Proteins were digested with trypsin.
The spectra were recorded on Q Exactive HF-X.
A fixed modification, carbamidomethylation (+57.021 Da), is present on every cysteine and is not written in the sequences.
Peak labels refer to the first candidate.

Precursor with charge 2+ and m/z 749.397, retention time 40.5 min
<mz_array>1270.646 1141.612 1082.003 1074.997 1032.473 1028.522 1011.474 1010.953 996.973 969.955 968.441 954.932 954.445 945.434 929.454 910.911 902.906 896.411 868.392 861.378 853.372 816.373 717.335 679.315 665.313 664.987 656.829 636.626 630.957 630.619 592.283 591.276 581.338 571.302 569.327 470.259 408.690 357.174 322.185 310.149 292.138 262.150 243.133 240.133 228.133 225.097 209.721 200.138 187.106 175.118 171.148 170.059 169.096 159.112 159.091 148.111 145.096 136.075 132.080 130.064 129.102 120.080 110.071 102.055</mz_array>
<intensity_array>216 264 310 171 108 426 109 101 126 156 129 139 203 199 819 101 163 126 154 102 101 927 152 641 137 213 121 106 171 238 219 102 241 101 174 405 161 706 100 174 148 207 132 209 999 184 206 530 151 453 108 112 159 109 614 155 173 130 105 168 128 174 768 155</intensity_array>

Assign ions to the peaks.
228.133	b2+
816.373	y8+
929.454	y9+
110.071	H immonium
357.174	b3+
679.315	y7+
200.138	a2+
175.118	y1+
1028.522	y10+
470.259	b4+
1141.612	y11+
592.283	y6+
1270.646	y12+
225.097	int(HS)
569.327	b5+
408.690	y8++
102.055	E immonium
243.133	int(LE)
571.302	y11++

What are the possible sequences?
NLELVLHSAAMSGR (near certain, 99%)